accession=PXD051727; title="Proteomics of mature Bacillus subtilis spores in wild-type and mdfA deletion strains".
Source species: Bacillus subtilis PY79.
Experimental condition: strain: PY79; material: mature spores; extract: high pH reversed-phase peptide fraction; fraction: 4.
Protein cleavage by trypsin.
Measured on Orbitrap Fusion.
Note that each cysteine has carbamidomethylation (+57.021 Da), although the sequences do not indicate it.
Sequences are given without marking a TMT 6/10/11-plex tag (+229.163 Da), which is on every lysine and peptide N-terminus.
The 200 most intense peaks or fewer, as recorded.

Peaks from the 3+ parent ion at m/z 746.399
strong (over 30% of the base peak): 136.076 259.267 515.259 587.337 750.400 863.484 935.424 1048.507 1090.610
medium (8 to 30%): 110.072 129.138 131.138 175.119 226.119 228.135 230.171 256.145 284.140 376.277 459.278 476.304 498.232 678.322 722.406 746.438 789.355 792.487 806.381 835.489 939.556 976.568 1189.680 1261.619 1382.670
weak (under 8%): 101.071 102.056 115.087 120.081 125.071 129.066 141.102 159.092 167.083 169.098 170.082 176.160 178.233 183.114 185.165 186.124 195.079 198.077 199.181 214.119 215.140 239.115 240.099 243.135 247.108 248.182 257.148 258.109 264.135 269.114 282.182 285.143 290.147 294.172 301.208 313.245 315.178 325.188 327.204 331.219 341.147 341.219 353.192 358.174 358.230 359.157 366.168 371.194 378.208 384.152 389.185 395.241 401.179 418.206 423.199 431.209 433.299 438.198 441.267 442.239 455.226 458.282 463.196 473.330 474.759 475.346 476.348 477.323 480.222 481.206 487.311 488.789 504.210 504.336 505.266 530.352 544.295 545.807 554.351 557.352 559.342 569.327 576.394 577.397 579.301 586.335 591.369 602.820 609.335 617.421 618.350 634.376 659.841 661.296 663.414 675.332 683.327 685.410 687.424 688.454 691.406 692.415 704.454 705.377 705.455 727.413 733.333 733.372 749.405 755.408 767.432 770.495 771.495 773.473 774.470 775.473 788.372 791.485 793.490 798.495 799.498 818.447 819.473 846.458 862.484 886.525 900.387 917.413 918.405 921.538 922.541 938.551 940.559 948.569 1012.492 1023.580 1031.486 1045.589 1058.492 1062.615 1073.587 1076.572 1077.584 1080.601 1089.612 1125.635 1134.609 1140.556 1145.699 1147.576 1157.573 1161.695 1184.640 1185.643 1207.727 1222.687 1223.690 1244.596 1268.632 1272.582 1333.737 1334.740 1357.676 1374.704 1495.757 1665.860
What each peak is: 175.119 = y1 +R, 290.147 = y2 +D, 418.206 = y3 +Q, 515.259 = y4 +P, 678.322 = y5 +Y, 806.381 = y6 +Q, 935.424 = y7 +E, 1048.507 = y8 +L, 1147.576 = y9 +V, 1261.619 = y10 +N, 1374.704 = y11 +L, 331.219 = b1 +T, 459.278 = b2 +Q, 587.337 = b3 +Q, 750.400 = b4 +Y, 863.484 = b5 +L, 976.568 = b6 +L, 1090.610 = b7 +N, 1189.680 = b8 +V, 401.179 = y3-NH3, 498.232 = y4-NH3, 661.296 = y5-NH3, 788.372 = y6-H2O, 789.355 = y6-NH3, 917.413 = y7-H2O, 918.405 = y7-NH3, 1031.486 = y8-NH3, 1244.596 = y10-NH3, 1357.676 = y11-NH3, 441.267 = b2-H2O, 569.327 = b3-H2O, 733.372 = b4-NH3, 846.458 = b5-NH3, 1073.587 = b7-NH3, 559.342 = a3, 722.406 = a4, 835.489 = a5, 948.569 = a6, 1062.615 = a7, 186.124 = int(NV-CO), 214.119 = int(NV), 215.140 = int(LE-CO), 226.119 = int(PQ), 228.135 = int(LN), 240.099 = int(EQ-H2O), 243.135 = int(LE), 258.109 = int(EQ), 327.204 = int(LNV), 341.147 = int(PQD), 341.219 = int(LLN), 371.194 = int(LEQ), 389.185 = int(QYP), 504.210 = int(YPQD), 101.071 = Imm-Q, 102.056 = Imm-E, 136.076 = Imm-Y, 230.171 = whole tag, 129.138 = tag reporter, 131.138 = tag reporter
Peptide: TQQYLLNVLEQYPQDR 99%
Chemical formula: C97[13C]4H158N25[15N]O31 | Explained intensity: 63% | Backbone bonds with an ion: 15 of 15 | Protein match: N-acetyldiaminopimelate deacetylase (ykuR, O34916) | Taxon: Bacillus subtilis